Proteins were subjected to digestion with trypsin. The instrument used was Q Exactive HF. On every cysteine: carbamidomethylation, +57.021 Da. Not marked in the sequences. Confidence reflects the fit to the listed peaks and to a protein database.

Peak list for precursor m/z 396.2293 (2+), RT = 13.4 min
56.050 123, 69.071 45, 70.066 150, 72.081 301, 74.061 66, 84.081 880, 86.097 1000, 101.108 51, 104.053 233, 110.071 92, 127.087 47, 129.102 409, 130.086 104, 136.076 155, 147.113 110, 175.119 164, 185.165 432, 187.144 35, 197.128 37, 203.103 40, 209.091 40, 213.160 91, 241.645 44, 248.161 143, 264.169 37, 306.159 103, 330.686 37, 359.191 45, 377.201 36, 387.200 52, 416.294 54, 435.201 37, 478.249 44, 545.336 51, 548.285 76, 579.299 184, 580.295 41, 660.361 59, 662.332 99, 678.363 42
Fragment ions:
147.113 y(1)
248.161 y(2)
377.201 y(3)
478.249 y(4)
579.299 y(5)
678.363 y(6)
213.160 b(2)
129.102 y(1)-H2O
130.086 y(1)-NH3
359.191 y(3)-H2O
660.361 y(6)-H2O
330.686 y(6)-H2O++
185.165 a(2)
203.103 int(TT)
72.081 immonium V
74.061 immonium T
84.081 immonium K-NH3
86.097 immonium L/I
101.108 immonium K
First choice: IVTTETK - 99%
Formula: C34H62N8O13 | Theoretical neutral mass: 790.4436 Da | Matched intensity: 70% | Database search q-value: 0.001